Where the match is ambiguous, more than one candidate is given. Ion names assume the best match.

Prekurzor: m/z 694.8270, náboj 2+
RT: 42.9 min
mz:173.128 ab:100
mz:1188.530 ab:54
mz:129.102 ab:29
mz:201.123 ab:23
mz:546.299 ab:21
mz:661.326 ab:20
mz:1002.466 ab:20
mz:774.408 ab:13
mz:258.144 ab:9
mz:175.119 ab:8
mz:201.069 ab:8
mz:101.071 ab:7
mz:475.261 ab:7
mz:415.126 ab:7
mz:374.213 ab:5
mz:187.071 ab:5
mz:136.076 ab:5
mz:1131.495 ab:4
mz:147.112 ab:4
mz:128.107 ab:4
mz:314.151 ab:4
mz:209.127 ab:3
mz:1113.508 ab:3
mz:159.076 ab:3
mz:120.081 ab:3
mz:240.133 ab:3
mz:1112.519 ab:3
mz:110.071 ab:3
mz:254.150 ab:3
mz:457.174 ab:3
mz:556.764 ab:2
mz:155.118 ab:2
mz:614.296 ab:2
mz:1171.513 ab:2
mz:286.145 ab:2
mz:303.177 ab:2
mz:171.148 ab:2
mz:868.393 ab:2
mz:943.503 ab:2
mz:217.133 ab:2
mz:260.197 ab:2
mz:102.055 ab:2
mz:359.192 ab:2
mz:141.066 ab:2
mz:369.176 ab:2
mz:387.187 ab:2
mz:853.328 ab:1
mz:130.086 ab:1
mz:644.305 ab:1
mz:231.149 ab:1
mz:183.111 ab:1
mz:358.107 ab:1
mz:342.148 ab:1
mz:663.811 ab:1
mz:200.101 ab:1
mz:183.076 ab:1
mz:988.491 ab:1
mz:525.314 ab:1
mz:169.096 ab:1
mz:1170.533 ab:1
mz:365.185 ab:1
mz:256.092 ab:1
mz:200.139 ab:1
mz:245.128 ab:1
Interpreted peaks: y1+ (175.119), y2+ (303.177), y3+ (374.213), y4+ (475.261), y5+ (546.299), y6+ (661.326), y7+ (774.408), y8+ (1002.466), y10+ (1188.530), y11++ (644.305), b2+ (201.123), b3+ (258.144), b4+ (387.187), y10-NH3+ (1171.513), b2-H2O+ (183.111), b3-H2O+ (240.133), b4-H2O+ (369.176), a2+ (173.128), a4+ (359.192), int. GE-CO (159.076), int. GE (187.071), int. AQ (200.101), int. C(+125.05)L-CO (314.151), int. C(+125.05)L (342.148), int. EC(+125.05) (358.107), int. GEC(+125.05) (415.126), int. C(+125.05)LD (457.174), Q immonium (101.071), E immonium (102.055)
Top candidate: TVGEC(+125.05)LDATAQR (99%)
PTMs: N-ethylmaleimide on C5 | Elemental formula: C56H93N17O22S | Theoretical neutral mass: 1387.6402 Da | Explained intensity: 75% | Bonds covered: 11 of 11 | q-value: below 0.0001 | Precursor neutral mass: 1387.639 Da | Order not fixed by the main ion series: none

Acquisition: Species of origin: Rattus norvegicus. Sample details: material: cardiac mitochondria; treatment: ex vivo ischemia-reperfusion; medium: hyperglycemic Krebs-Henseleit buffer. Digest: trypsin. Instrument used: Q Exactive HF.